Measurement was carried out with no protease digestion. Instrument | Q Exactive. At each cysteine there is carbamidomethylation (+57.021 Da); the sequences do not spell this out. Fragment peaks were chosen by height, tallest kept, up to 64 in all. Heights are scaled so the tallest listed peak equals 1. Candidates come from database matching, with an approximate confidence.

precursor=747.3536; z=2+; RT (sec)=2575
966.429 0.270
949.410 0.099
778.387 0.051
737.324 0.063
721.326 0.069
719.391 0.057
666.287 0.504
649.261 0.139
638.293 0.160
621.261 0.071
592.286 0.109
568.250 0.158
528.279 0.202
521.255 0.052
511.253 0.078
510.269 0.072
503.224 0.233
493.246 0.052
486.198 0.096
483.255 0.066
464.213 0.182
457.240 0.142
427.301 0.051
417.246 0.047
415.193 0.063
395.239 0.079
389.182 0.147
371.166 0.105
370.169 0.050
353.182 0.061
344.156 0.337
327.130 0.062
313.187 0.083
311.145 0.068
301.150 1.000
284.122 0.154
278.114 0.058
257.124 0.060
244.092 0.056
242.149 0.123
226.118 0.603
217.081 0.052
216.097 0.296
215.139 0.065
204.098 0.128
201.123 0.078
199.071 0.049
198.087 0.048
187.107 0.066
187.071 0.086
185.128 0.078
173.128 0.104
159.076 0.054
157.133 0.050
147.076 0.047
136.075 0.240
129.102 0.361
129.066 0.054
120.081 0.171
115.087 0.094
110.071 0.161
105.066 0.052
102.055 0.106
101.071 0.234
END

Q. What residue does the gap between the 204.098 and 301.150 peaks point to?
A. Spacing 97.052 -> proline (P), residue mass 97.053.

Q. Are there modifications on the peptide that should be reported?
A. No, there is none to report.

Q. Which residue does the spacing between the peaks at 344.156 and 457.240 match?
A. Spacing 113.084 -> leucine or isoleucine (L/I), residue mass 113.084.

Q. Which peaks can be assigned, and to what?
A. 204.098 -> y2 +QG, 301.150 -> y3 +P, 464.213 -> y4 +Y, 966.429 -> y8, 216.097 -> b2 +SQ, 344.156 -> b3 +Q, 457.240 -> b4 +L, 528.279 -> b5 +A, 187.071 -> y2-17, 284.122 -> y3-17, 949.410 -> y8-17, 198.087 -> b2-18, 199.071 -> b2-17, 327.130 -> b3-17, 510.269 -> b5-18, 511.253 -> b5-17, 313.187 -> int. QLA, 389.182 -> int. PQY, 503.224 -> int. PQYN, 666.287 -> int. PQYNY, 101.071 -> imm. Q, 136.075 -> imm. Y

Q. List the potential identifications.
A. SQQLAPQYNYPQG (firm, 99%)

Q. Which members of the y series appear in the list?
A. y2, y3, y4 and y8.

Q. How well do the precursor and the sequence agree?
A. A theoretical m/z of 747.3546 puts the error at -1.3 ppm.

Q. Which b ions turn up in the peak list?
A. b2, b3, b4 and b5.